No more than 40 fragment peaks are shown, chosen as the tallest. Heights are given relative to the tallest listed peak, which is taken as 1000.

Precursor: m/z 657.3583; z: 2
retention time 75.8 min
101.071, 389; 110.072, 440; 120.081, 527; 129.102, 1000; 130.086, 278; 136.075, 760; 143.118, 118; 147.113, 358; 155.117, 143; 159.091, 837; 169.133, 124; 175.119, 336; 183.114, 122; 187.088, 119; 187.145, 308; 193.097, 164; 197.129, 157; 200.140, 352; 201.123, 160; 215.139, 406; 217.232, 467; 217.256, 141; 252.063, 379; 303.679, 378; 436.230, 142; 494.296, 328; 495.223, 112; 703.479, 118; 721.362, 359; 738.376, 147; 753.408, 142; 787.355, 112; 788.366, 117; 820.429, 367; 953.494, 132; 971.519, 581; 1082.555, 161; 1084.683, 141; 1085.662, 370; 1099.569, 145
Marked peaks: 101.071: imm Q | 120.081: imm F | 129.102: y1-H2O | 130.086: y1-NH3 | 136.075: imm Y | 147.113: y1 | 187.145: a2 | 197.129: b2-H2O | 215.139: b2 | 494.296: y4 | 820.429: b7 | 971.519: y8 | 1082.555: y9-NH3 | 1099.569: y9
Sequence: ITQSNLYSFLK (high, 90%)
Mods: none | Formula: C61H96N14O18 | Share of listed intensity explained: 48% | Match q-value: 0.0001 | Protein match: Bacitracin synthetase (bacD, Q8DTJ8) | Species: Streptococcus mutans | Observed mass: 1312.702 Da

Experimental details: The sample was sourced from Streptococcus mutans serotype C. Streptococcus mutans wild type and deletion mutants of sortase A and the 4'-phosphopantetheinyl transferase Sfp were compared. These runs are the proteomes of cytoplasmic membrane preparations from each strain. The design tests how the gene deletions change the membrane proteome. The sample: material: cytoplasmic membrane; medium: Terleckyj defined medium; genotype: wild type. Protease: trypsin. Tandem mass spectra were obtained on Q Exactive HF.